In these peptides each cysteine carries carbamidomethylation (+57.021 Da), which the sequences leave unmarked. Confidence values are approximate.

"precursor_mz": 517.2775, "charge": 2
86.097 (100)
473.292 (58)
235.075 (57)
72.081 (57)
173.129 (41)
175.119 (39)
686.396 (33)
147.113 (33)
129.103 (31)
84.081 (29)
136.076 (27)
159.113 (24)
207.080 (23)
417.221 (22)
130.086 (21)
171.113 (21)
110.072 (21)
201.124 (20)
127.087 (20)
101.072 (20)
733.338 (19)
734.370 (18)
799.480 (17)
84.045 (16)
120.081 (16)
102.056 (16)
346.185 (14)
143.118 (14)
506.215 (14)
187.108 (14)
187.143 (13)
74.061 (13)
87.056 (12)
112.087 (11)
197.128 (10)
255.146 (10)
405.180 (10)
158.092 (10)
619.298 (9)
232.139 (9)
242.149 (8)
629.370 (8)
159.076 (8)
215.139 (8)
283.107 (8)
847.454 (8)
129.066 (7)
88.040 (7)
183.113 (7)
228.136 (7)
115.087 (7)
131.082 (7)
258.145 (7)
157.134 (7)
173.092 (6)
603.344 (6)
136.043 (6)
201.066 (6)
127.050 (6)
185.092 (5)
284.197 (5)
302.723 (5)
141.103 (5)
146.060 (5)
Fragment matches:
72.081: Imm-V
86.097: Imm-L/I
112.087: Imm-R-NH3
158.092: y1-NH3+
175.119: y1+
207.080: a2+
228.136: internal VAG
232.139: y2+
235.075: b2+
284.197: internal IGL
346.185: y4+
405.180: b4+
417.221: y5+
629.370: y7+
686.396: y8+
799.480: y9+
Best candidate: AM[Dioxidation]IGLVAGGGR
Match probability: 85%
Modifications: dioxidation on M2
Elemental formula: C42H76N14O14S
Precursor error: +1.8 ppm
Explained intensity: 38%
Cleavages seen: 7 of 10
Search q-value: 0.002
Measured neutral mass: 1032.540 Da
Order not fixed by the main ion series: A1-M2, L5-V6

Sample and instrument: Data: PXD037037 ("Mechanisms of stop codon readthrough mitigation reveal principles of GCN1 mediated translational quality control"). The study covers Caenorhabditis elegans and Homo sapiens. The proteins had been digested by trypsin. Acquired on Q Exactive HF with HCD.